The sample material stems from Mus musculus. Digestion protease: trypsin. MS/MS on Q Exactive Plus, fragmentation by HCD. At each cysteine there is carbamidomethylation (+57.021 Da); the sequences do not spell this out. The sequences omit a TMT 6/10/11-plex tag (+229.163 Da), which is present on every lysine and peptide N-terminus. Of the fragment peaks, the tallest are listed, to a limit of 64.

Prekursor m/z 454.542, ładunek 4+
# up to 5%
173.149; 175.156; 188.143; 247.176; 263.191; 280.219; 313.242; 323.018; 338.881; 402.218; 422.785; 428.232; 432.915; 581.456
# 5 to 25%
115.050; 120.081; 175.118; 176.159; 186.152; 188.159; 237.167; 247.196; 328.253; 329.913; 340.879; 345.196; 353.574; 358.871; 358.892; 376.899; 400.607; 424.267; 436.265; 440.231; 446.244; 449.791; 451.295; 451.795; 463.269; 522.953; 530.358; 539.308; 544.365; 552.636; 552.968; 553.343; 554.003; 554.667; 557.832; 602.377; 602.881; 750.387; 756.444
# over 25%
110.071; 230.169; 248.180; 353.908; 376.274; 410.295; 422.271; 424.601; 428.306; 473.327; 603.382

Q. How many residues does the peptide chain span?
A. The peptide is 8 residues long.

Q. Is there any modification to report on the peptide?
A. Yes, it bears deamidation on N5.

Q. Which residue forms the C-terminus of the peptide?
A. It is lysine (K).

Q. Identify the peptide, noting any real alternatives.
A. KKDPN[Deamidated]APK
How sure: 90%

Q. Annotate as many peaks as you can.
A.
- tag ion, 230.169
- y(2)(2+), 237.167
- b(3)(3+), 353.908
- y(1), 376.274
- b(5)(3+), 424.601
- y(2), 473.327
- b(3)(2+), 530.358
- y(3), 544.365
- y(5), 756.444